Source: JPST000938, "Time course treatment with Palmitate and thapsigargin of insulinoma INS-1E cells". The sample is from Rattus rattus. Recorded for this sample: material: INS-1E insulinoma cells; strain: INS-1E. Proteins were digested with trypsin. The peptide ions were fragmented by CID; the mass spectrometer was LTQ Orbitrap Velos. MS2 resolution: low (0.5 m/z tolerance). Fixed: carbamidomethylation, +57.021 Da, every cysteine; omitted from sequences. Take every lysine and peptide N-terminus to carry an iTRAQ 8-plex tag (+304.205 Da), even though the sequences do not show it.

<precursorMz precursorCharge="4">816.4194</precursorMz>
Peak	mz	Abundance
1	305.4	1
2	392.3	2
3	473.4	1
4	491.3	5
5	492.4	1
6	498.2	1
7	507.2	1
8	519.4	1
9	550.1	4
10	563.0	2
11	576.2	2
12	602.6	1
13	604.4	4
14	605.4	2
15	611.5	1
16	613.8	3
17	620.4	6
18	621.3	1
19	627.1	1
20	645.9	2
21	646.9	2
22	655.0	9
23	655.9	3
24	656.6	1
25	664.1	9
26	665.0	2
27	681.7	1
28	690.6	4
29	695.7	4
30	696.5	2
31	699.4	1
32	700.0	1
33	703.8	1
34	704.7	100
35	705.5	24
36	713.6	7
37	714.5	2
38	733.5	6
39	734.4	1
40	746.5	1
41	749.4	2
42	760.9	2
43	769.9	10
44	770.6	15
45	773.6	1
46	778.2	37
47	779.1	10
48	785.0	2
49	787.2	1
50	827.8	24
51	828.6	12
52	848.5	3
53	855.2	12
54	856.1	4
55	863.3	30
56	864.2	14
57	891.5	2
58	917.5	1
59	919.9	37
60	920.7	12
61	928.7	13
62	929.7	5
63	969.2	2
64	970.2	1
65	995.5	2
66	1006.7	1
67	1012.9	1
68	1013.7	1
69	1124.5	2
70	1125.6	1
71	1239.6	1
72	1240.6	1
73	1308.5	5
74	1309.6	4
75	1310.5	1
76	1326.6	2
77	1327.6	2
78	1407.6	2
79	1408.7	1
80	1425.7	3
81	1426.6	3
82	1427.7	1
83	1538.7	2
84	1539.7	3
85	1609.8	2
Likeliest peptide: SVLEDM[Oxidation]EDSVLAVM[Oxidation]PPDIAAEAQALRR
Confidence in the match: high, 99%
Modified residues: oxidation on M6 and oxidation on M14 | Molecular formula: C131[13C]7H232N37[15N]O48S2 | Monoisotopic mass: 3261.6528 Da | Mass error: -1.3 ppm | Share of listed intensity explained: 62% | Bonds covered: 12 of 26 | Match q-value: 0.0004 | Neutral mass: 3261.648 Da
Fragment annotation:
b1: 392.3
b2: 491.3
b2 isotope: 492.4
y10++: 550.1
b3: 604.4
b3 isotope: 605.4
b9++: 664.1
y13++: 704.7
b4: 733.5
b4 isotope: 734.4
b11++ or y14-NH3++: 769.9
y14++: 778.2
y15++: 827.8
b5: 848.5
b13++: 855.2
y16++: 863.3
y17++: 919.9
b14++: 928.7
y18++: 969.2
b9-H2O: 1308.5
b9-H2O isotope: 1309.6
b10: 1425.7
b10 isotope: 1426.6
b11: 1538.7
b11 isotope: 1539.7